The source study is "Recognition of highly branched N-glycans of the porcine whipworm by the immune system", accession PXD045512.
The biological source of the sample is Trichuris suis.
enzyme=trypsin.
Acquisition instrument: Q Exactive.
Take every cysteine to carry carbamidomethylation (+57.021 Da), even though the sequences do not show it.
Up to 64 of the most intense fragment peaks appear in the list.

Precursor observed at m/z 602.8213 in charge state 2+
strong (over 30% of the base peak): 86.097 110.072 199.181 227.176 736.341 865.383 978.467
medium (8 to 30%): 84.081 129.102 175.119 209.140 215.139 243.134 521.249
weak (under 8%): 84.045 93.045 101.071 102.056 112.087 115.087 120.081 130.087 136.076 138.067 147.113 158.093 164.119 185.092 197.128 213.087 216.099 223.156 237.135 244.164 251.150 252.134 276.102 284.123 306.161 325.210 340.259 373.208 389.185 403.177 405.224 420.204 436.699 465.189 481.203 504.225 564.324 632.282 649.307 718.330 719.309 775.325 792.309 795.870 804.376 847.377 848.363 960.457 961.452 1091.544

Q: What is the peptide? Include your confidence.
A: LILESQTNMR 99%

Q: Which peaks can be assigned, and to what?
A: 84.045 (E-H2O immonium) | 86.097 (L/I immonium) | 101.071 (Q immonium) | 102.056 (E immonium) | 112.087 (R-NH3 immonium) | 158.093 (y1-NH3) | 175.119 (y1) | 199.181 (a2) | 215.139 (int(LE-CO)) | 216.099 (int(SQ)) | 227.176 (b2) | 243.134 (int(LE)) | 306.161 (y2) | 340.259 (b3) | 403.177 (y3-NH3) | 420.204 (y3) | 504.225 (y4-NH3) | 521.249 (y4) | 632.282 (y5-NH3) | 649.307 (y5) | 718.330 (y6-H2O) | 719.309 (y6-NH3) | 736.341 (y6) | 847.377 (y7-H2O) | 848.363 (y7-NH3) | 865.383 (y7) | 960.457 (y8-H2O) | 978.467 (y8) | 1091.544 (y9)

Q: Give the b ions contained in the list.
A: b2 and b3.

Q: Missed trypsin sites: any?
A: Missed sites: 0.

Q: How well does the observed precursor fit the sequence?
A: The computed m/z is 602.8214; the error is therefore -0.1 ppm.

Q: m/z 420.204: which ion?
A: The identity of the m/z 420.204 peak is y3: the last 3 residues (NMR), charge 1+.